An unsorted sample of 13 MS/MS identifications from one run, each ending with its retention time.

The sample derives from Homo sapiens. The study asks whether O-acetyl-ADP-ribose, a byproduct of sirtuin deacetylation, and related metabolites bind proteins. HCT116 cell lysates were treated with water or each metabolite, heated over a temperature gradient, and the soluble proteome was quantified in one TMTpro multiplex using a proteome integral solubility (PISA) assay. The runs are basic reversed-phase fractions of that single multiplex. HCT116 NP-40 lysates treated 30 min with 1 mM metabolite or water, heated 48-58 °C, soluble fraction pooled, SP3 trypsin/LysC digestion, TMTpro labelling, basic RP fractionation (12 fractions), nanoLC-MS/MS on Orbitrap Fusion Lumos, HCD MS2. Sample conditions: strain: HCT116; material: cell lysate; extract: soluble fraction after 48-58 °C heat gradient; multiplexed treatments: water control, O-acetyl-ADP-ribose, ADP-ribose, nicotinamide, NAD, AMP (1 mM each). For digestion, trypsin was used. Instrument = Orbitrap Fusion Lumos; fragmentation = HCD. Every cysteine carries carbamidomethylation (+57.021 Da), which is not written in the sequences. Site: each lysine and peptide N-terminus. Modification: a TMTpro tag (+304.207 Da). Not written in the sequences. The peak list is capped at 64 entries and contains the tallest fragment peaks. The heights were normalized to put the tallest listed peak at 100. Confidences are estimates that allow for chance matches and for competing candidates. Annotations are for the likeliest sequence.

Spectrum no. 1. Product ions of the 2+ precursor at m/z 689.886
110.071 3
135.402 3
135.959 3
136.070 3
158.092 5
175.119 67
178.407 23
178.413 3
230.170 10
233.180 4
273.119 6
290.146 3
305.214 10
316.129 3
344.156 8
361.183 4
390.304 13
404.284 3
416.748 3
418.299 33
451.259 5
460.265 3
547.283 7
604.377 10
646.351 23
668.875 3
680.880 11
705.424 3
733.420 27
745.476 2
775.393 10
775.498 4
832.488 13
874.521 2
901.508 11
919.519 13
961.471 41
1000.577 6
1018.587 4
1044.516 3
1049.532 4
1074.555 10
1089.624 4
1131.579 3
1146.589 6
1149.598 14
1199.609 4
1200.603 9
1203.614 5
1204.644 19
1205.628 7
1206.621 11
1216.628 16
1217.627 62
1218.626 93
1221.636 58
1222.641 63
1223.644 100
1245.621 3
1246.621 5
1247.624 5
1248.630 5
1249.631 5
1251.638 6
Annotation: y(1) 175.119, y(2) 290.146, y(3) 361.183, y(5) 547.283, y(6) 646.351, y(7) 775.393, y(8) 961.471, b(1) 418.299, b(2) 604.377, b(3) 733.420, b(4) 832.488, b(5) 919.519, b(6) 1018.587, b(7) 1089.624, b(8) 1204.644, y(1)-NH3 158.092, y(2)-NH3 273.119, y(3)-NH3 344.156, b(5)-H2O 901.508, b(6)-H2O 1000.577, a(1) 390.304, a(3) 705.424, p-H2O²⁺ 680.880, cleaved tag 305.214
Sequence: LWEVSVADR (prob. 0.99)
Recorded at 49.8 min

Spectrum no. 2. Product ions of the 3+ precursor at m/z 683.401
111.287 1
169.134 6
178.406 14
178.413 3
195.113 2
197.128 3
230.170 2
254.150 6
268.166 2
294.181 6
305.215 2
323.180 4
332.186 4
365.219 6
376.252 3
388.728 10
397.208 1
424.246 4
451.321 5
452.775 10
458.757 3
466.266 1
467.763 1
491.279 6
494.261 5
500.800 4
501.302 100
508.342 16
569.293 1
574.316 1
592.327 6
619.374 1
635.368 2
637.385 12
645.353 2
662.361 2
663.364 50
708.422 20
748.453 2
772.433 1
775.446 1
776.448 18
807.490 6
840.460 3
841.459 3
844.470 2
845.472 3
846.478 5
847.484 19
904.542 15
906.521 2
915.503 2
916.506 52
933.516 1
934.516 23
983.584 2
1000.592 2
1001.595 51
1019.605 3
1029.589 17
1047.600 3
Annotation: y(1) 451.321, y(2) 508.342, y(3) 637.385, y(4) 708.422, y(5) 807.490, y(6) 904.542, y(6)²⁺ 452.775, y(7) 1001.595, y(7)²⁺ 501.302, b(1) 376.252, b(2) 491.279, b(3) 592.327, b(4) 663.364, b(5) 776.448, b(6) 847.484, b(7) 934.516, b(8) 1047.600, y(3)-H2O 619.374, y(7)-H2O 983.584, b(3)-H2O 574.316, b(4)-H2O 645.353, b(7)-H2O 916.506, b(8)-H2O 1029.589, a(4) 635.368, a(5) 748.453, a(7) 906.521, a(8) 1019.605, internal PV-CO 169.134, internal PP 195.113, internal PV 197.128, internal PVA 268.166, internal PPV 294.181, internal PPVA 365.219, internal PVAE 397.208, internal PPVAE 494.261, cleaved tag 305.215
Sequence: ADTALASIPPVAEGK (prob. 0.99)
Recorded at 58.7 min

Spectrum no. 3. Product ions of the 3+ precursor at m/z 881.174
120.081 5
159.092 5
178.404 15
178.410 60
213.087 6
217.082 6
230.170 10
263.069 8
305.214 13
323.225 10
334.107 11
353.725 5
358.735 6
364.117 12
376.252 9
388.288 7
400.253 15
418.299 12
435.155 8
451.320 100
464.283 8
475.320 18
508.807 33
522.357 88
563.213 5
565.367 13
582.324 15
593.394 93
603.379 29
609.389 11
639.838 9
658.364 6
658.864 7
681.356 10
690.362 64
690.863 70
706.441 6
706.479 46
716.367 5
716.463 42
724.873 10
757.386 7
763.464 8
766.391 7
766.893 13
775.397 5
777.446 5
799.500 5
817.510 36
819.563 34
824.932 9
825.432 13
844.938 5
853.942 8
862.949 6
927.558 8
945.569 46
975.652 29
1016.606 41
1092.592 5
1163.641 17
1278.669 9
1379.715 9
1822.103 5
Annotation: y(1) 451.320, y(2) 522.357, y(3) 593.394, y(4) 706.479, y(5) 819.563, y(7) 975.652, b(1) 376.252, b(2) 475.320, b(3) 603.379, b(4) 716.463, b(5) 817.510, b(6) 945.569, b(7) 1016.606, b(8) 1163.641, b(9) 1278.669, b(10) 1379.715, b(5)-H2O 799.500, b(6)-H2O 927.558, internal DT 217.082, internal M[Oxidation]D 263.069, internal AM[Oxidation]D 334.107, internal M[Oxidation]DT 364.117, internal AM[Oxidation]DT 435.155, cleaved tag 305.214
Sequence: AVQLTQAM[Oxidation]DTSTVGVLLAAK (prob. 0.99)
Recorded at 82.9 min

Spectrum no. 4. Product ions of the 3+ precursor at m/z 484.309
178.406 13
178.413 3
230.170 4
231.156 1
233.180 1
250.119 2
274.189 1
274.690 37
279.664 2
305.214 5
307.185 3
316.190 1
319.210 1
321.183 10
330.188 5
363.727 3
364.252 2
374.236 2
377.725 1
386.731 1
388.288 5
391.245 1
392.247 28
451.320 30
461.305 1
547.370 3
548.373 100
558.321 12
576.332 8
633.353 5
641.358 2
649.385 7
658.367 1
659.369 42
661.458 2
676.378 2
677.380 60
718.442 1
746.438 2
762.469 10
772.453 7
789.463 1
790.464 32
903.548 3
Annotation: y(1) 451.320, y(2) 548.373, y(2)²⁺ 274.690, y(3) 661.458, b(1) 392.247, b(3) 576.332, b(4) 677.380, b(5) 790.464, b(6) 903.548, b(3)-H2O 558.321, b(4)-H2O 659.369, b(5)-H2O 772.453, a(1) 364.252, a(2) 461.305, a(4) 649.385, a(5) 762.469, cleaved tag 305.214
Sequence: SPSTLLPK (prob. 0.98)
Recorded at 40.7 min

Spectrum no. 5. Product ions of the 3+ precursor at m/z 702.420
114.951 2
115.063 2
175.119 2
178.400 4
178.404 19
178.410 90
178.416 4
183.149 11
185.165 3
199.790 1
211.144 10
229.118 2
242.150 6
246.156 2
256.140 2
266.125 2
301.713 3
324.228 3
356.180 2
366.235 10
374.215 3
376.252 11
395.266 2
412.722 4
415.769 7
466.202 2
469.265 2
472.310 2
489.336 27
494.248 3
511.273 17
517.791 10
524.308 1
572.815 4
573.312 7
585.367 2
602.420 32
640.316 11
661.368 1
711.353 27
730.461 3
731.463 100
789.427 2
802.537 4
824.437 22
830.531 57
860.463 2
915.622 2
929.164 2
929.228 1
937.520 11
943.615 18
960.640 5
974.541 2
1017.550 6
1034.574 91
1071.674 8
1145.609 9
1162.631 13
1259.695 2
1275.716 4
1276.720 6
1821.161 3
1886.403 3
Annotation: y(1) 175.119, y(2) 246.156, y(3) 374.215, y(4) 511.273, y(4)²⁺ 256.140, y(5) 640.316, y(6) 711.353, y(6)²⁺ 356.180, y(7) 824.437, y(7)²⁺ 412.722, y(8) 937.520, y(8)²⁺ 469.265, y(9) 1034.574, y(9)²⁺ 517.791, y(10) 1162.631, y(11) 1275.716, b(1) 376.252, b(2) 489.336, b(3) 602.420, b(4) 731.463, b(5) 830.531, b(6) 943.615, b(7) 1071.674, y(4)-NH3 494.248, y(9)-NH3 1017.550, y(10)-NH3 1145.609, y(10)-H2O²⁺ 572.815, y(10)-NH3²⁺ 573.312, a(5) 802.537, a(6) 915.622, internal PL-CO 183.149, internal PL 211.144, internal EV 229.118, internal LQ 242.150, internal HQ 266.125, internal PLI 324.228, internal PLIA 395.266, internal AEHQ 466.202, internal PLIAE 524.308, internal PLIAEH 661.368, y(11)+i 1276.720
Sequence: ALIEVLQPLIAEHQAR (prob. 0.99)
Recorded at 84.3 min

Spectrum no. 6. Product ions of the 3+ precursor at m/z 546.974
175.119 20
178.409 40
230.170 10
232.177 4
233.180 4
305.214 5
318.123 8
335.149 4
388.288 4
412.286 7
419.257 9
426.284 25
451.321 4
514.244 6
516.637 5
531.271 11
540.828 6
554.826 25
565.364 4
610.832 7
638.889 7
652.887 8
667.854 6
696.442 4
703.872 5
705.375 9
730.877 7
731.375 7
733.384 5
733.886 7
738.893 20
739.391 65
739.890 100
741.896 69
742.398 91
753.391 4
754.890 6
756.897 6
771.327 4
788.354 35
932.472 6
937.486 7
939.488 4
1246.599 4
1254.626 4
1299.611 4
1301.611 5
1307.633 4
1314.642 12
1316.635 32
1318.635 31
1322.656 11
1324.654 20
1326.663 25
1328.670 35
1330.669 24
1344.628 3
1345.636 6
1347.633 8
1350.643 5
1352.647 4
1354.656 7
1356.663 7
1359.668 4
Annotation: y(1) 175.119, y(2) 335.149, y(4) 531.271, y(6) 788.354, y(7)²⁺ 610.832, b(1) 419.257, b(2)²⁺ 426.284, b(4)²⁺ 554.826, b(6)²⁺ 652.887, y(2)-NH3 318.123, y(4)-NH3 514.244, y(6)-NH3 771.327, cleaved tag 305.214
Sequence: NKPCPVCR (prob. 0.99)
Recorded at 10.5 min

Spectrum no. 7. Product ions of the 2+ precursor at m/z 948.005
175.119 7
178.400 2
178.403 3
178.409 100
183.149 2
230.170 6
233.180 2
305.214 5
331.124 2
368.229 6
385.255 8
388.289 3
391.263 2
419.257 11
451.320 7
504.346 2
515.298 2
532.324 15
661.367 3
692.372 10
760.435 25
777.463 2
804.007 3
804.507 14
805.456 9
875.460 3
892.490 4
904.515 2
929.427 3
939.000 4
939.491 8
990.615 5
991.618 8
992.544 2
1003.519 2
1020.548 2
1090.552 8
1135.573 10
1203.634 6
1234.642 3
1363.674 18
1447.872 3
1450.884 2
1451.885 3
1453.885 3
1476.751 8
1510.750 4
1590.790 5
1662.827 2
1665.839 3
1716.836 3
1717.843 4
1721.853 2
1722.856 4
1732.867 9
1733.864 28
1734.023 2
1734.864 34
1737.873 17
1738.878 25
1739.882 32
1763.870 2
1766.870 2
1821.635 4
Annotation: y(1) 175.119, y(3) 385.255, y(4) 532.324, y(5) 661.367, y(6) 760.435, y(7) 875.460, y(8) 1003.519, y(9) 1090.552, y(10) 1203.634, y(12) 1476.751, b(1) 419.257, b(3) 692.372, b(4) 805.456, b(5) 892.490, b(6) 1020.548, b(7) 1135.573, b(8) 1234.642, b(9) 1363.674, b(10) 1510.750, y(3)-NH3 368.229, y(4)-NH3 515.298, b(11)-NH3 1590.790, a(1) 391.263, a(2) 504.346, a(4) 777.463, a(6) 992.544, p-H2O²⁺ 939.000, p-NH3²⁺ 939.491, internal SQD 331.124, cleaved tag 305.214
Sequence: NLCISQDVEFPIR (prob. 0.99)
Recorded at 72.0 min

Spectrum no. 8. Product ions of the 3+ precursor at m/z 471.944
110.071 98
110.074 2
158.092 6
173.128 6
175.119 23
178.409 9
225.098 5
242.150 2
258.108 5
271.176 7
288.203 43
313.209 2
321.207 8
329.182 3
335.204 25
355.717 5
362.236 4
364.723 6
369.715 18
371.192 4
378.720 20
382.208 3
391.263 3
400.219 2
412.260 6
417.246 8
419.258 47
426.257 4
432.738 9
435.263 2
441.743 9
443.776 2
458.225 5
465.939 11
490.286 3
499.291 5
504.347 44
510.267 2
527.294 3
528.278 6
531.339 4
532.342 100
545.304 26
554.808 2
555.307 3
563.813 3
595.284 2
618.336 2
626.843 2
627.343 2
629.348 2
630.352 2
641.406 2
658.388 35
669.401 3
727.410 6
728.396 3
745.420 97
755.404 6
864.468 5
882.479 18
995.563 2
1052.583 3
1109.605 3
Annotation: y(1) 175.119, y(2) 288.203, y(3) 417.246, y(4) 545.304, y(5) 658.388, y(6) 745.420, y(7) 882.479, y(7)²⁺ 441.743, y(8) 995.563, y(9) 1052.583, b(1) 362.236, b(2) 419.258, b(3) 532.342, b(4) 669.401, b(4)²⁺ 335.204, b(5)²⁺ 378.720, b(6)²⁺ 435.263, b(7)²⁺ 499.291, b(8)²⁺ 563.813, y(1)-NH3 158.092, y(2)-NH3 271.176, y(3)-NH3 400.219, y(4)-H2O 527.294, y(4)-NH3 528.278, y(6)-H2O 727.410, y(6)-NH3 728.396, y(7)-H2O 864.468, y(7)-H2O²⁺ 432.738, b(5)-H2O²⁺ 369.715, b(6)-H2O²⁺ 426.257, b(7)-H2O²⁺ 490.286, b(8)-H2O²⁺ 554.808, a(2) 391.263, a(3) 504.347, a(4) 641.406, p-H2O³⁺ 465.939, internal HS 225.098, internal LQ 242.150, internal QE 258.108, internal SLQ 329.182, internal LQE 371.192, internal SLQE 458.225, Imm-H 110.071, b(8)-H2O²⁺+i 555.307
Sequence: GGLHSLQEIR (prob. 0.99)
Recorded at 15.0 min

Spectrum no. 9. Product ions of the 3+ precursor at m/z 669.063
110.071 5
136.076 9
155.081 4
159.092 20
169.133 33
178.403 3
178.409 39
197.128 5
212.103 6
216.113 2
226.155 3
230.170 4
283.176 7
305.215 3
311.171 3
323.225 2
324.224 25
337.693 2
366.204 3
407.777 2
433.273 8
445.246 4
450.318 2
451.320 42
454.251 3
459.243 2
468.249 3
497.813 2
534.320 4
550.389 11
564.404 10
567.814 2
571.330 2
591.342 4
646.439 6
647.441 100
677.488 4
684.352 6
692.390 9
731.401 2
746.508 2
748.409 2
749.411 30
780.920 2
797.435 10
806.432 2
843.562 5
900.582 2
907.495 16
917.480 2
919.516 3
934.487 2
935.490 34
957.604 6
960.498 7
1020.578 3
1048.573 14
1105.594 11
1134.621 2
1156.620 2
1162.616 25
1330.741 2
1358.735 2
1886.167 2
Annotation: y(1) 451.320, y(2) 550.389, y(3) 647.441, y(3)²⁺ 324.224, y(4) 746.508, y(5) 843.562, y(6) 900.582, y(7) 957.604, b(1) 433.273, b(2) 534.320, b(3) 591.342, b(4) 692.390, b(5) 749.411, b(6) 935.490, b(7) 1048.573, b(8) 1105.594, b(9) 1162.616, b(11) 1358.735, b(5)-H2O 731.401, b(6)-H2O 917.480, a(6) 907.495, a(7) 1020.578, a(9) 1134.621, a(11) 1330.741, internal GP 155.081, internal PV-CO 169.133, internal PV 197.128, internal GGP 212.103, internal GGPV 311.171, Imm-W 159.092, cleaved tag 305.215
Sequence: QTGTGWIGGPVPVK (prob. 0.99)
Recorded at 54.3 min

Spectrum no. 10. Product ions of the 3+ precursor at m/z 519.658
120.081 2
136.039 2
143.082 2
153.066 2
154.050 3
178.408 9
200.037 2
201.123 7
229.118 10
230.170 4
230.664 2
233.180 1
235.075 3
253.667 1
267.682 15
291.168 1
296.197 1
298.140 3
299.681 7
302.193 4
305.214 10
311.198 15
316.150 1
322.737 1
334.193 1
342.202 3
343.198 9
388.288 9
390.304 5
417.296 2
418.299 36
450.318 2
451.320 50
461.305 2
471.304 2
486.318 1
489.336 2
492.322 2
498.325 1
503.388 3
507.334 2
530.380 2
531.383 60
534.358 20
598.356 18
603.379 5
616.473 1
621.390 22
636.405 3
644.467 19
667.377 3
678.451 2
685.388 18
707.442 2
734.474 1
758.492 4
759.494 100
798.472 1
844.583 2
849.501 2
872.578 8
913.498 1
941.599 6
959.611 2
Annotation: y(1) 451.320, y(2) 598.356, y(2)²⁺ 299.681, y(3) 685.388, y(3)²⁺ 343.198, y(4) 798.472, y(5) 913.498, b(1) 418.299, b(2) 531.383, b(3) 644.467, b(4) 759.494, b(5) 872.578, b(6) 959.611, y(2)-CH4SO 534.358, y(2)-CH4SO²⁺ 267.682, y(2)-NH3²⁺ 291.168, y(3)-CH4SO 621.390, y(3)-H2O 667.377, y(3)-CH4SO²⁺ 311.198, y(3)-H2O²⁺ 334.193, y(4)-CH4SO 734.474, y(5)-CH4SO 849.501, b(6)-H2O 941.599, a(1) 390.304, a(2) 503.388, a(3) 616.473, a(5) 844.583, p-CH4SO³⁺ 498.325, internal LS 201.123, internal LD 229.118, internal SM[Oxidation] 235.075, internal DLS-H2O 298.140, internal DLS 316.150, internal ILD 342.202, cleaved tag 305.214
Sequence: LILDLSM[Oxidation]K (prob. 0.99)
Recorded at 76.0 min

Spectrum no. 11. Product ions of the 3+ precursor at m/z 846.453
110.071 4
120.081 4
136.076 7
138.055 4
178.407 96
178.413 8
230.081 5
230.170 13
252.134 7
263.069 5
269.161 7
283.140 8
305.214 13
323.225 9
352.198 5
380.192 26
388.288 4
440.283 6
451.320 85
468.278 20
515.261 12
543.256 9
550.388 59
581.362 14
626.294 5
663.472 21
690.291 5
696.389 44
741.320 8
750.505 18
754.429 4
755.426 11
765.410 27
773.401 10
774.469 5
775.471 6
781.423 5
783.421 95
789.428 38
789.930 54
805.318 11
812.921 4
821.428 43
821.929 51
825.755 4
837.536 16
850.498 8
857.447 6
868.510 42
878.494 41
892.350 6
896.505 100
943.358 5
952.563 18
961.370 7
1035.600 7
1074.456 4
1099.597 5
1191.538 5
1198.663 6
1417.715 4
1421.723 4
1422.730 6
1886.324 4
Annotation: y(1) 451.320, y(2) 550.388, y(3) 663.472, y(4) 750.505, y(5) 837.536, y(6) 952.563, y(7) 1099.597, y(12)²⁺ 821.428, b(1) 468.278, b(2) 581.362, b(3) 696.389, b(4) 783.421, b(5) 896.505, y(7)-CH4SO 1035.600, y(8)-CH4SO 1198.663, y(12)-CH4SO²⁺ 789.428, y(12)-NH3²⁺ 812.921, b(4)-H2O 765.410, b(5)-H2O 878.494, b(10)-NH3 1421.723, a(1) 440.283, a(4) 755.426, a(5) 868.510, internal PPG 252.134, internal M[Oxidation]D 263.069, internal PGQ 283.140, internal PPGQ 380.192, internal PPGQY 543.256, internal PPGQYM[Oxidation] 690.291, Imm-Y 136.076, cleaved tag 305.214, y(12)-CH4SO²⁺+i 789.930, y(12)²⁺+i 821.929, b(10)-NH3+i 1422.730
Sequence: YLDSIPPGQYM[Oxidation]DSSLVK (prob. 0.99)
Recorded at 62.2 min

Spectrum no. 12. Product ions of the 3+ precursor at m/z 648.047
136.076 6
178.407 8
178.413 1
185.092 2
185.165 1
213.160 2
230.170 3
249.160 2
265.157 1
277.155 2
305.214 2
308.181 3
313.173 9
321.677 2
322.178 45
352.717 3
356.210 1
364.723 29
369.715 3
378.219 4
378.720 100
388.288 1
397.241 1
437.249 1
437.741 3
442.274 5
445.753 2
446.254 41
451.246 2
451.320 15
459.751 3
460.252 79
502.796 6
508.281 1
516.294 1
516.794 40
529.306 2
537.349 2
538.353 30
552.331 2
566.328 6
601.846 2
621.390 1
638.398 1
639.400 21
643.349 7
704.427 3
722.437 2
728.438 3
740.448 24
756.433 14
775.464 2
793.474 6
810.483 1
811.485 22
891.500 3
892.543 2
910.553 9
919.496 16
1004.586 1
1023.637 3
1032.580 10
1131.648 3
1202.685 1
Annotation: y(1) 451.320, y(2) 538.353, y(3) 639.400, y(4) 740.448, y(5) 811.485, y(6) 910.553, y(7) 1023.637, b(1) 442.274, b(2) 529.306, b(2)²⁺ 265.157, b(3) 643.349, b(3)²⁺ 322.178, b(4) 756.433, b(4)²⁺ 378.720, b(5) 919.496, b(5)²⁺ 460.252, b(6) 1032.580, b(6)²⁺ 516.794, b(7) 1131.648, b(7)²⁺ 566.328, b(8) 1202.685, b(8)²⁺ 601.846, y(3)-H2O 621.390, y(4)-H2O 722.437, y(5)-H2O 793.474, y(5)-H2O²⁺ 397.241, y(6)-H2O 892.543, b(3)-H2O²⁺ 313.173, b(4)-H2O²⁺ 369.715, b(5)-H2O²⁺ 451.246, b(6)-NH3²⁺ 508.281, a(4) 728.438, a(5) 891.500, a(6) 1004.586, internal LV-CO 185.165, internal LV 213.160, internal LY-CO 249.160, internal LY 277.155, Imm-Y 136.076, cleaved tag 305.214
Sequence: HSNLYLVATTSK (prob. 0.99)
Recorded at 28.8 min

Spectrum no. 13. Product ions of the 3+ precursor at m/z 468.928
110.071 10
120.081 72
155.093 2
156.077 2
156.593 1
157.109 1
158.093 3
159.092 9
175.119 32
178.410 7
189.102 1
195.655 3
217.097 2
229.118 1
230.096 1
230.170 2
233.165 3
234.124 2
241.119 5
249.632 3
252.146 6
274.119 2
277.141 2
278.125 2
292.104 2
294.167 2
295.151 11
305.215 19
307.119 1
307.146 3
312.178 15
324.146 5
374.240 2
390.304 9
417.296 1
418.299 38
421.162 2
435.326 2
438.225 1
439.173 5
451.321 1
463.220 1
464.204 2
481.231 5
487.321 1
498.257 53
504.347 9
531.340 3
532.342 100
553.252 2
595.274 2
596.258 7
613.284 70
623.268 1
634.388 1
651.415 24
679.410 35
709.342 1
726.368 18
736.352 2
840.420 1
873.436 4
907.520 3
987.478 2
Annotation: y(1) 175.119, y(2) 312.178, y(2)²⁺ 156.593, y(3) 498.257, y(3)²⁺ 249.632, y(4) 613.284, y(4)²⁺ 307.146, y(5) 726.368, y(6) 873.436, y(7) 987.478, b(1) 418.299, b(2) 532.342, b(3) 679.410, b(5) 907.520, y(1)-H2O 157.109, y(1)-NH3 158.093, y(2)-H2O 294.167, y(2)-NH3 295.151, y(3)-NH3 481.231, y(3)-NH3²⁺ 241.119, y(4)-H2O 595.274, y(4)-NH3 596.258, y(5)-NH3 709.342, a(1) 390.304, a(2) 504.347, a(3) 651.415, internal ID 229.118, internal WH 324.146, internal DWH 439.173, Imm-H 110.071, Imm-F 120.081, Imm-W 159.092, cleaved tag 305.215
Sequence: LNFIDWHR (prob. 0.99)
Recorded at 54.7 min